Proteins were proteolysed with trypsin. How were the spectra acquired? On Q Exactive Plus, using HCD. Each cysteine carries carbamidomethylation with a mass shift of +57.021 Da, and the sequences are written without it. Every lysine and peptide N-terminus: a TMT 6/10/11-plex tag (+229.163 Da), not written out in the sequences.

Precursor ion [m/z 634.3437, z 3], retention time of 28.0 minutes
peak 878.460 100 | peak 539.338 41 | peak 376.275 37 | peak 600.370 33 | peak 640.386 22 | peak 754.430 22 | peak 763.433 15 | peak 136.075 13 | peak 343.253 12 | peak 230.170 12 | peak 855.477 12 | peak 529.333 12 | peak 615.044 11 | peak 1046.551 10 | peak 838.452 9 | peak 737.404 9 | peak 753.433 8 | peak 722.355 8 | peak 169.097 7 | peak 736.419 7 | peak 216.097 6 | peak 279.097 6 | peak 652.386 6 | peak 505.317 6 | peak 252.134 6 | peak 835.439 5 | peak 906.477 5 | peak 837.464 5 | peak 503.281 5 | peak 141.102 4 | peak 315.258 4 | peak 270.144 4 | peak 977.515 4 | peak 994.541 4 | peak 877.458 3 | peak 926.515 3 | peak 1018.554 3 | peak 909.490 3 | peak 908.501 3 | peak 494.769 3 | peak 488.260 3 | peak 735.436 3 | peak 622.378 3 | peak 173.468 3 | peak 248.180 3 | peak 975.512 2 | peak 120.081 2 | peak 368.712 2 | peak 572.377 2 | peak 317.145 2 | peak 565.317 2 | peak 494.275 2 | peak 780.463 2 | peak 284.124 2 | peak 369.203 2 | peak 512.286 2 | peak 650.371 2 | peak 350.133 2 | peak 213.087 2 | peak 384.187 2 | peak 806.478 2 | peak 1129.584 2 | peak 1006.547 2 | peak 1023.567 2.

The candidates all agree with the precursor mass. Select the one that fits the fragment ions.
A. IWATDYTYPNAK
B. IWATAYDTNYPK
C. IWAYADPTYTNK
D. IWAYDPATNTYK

D, which is IWAYDPATNTYK.

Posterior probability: 0.99
Annotation:
878.46,b5
539.34,y2
376.28,y1
600.37,b3
640.39,y3
754.43,y4
763.43,b4
136.08,imm. Y
343.25,b1
230.17,whole tag
855.48,y5
529.33,b2
1046.55,b7
838.45,y5-NH3
737.40,y4-NH3
169.10,internal-PA
736.42,y4-H2O
216.10,internal-TN
279.10,internal-YD
252.13,internal-PAT-H2O
837.46,y5-H2O
503.28,y7-H2O 2+
141.10,internal-PA-CO
315.26,a1
270.14,internal-PAT
926.52,y6
1018.55,a7
909.49,y6-NH3
908.50,y6-H2O
735.44,a4
622.38,y3-H2O
975.51,b6
368.71,y4-H2O 2+
572.38,a3
317.15,internal-TNT
284.12,internal-DPA
369.20,y4-NH3 2+
512.29,y7 2+
350.13,internal-AYD
213.09,internal-DP
384.19,internal-PATN
1129.58,b8-H2O
1006.55,y7-NH3
1023.57,y7